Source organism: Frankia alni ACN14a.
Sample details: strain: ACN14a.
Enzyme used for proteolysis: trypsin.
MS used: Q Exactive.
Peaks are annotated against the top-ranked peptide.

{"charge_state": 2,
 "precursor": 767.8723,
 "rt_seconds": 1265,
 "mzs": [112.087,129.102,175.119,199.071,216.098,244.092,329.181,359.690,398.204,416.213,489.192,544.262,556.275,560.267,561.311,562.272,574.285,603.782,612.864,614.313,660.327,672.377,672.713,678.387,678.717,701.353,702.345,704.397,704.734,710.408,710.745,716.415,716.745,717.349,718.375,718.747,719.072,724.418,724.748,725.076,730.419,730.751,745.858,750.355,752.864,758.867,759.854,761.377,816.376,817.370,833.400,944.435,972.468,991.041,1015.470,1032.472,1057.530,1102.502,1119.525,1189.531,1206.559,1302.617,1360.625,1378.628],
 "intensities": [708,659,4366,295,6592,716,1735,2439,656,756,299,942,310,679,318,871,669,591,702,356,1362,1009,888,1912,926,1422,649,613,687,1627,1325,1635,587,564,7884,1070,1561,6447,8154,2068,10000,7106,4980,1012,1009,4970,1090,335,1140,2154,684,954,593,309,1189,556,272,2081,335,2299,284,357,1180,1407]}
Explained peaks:
m/z 175.119: y1 +R
m/z 718.375: y6
m/z 833.400: y7 +D
m/z 1119.525: y10 +SAQ
m/z 560.267: y10++
m/z 1206.559: y11 +S
m/z 603.782: y11++
m/z 660.327: y12++ +L
m/z 717.349: y13++ +N
m/z 216.098: b2 +TN
m/z 329.181: b3 +L
m/z 416.213: b4 +S
m/z 574.285: b6 +SA
m/z 702.345: b7 +Q
m/z 817.370: b8 +D
m/z 1360.625: b13
m/z 614.313: y5-NH3
m/z 701.353: y6-NH3
m/z 816.376: y7-NH3
m/z 944.435: y8-NH3
m/z 1015.470: y9-NH3
m/z 1102.502: y10-NH3
m/z 1189.531: y11-NH3
m/z 1302.617: y12-NH3
m/z 199.071: b2-NH3
m/z 398.204: b4-H2O
m/z 556.275: b6-H2O
m/z 758.867: prec-H2O++
m/z 244.092: int(QD)
m/z 112.087: R-NH3 immonium
Match: TNLSSAQDSGGWRR (99%)
Mods: none | Calculated mass: 1533.7284 Da | Share of listed intensity explained: 42% | Bonds covered: 8 of 13 | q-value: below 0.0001 | Source protein: Glucose-6-phosphate 1-dehydrogenase (zwf, Q0RH17) | Observed mass: 1533.730 Da | Order taken from the database: S5-A6, S9-R13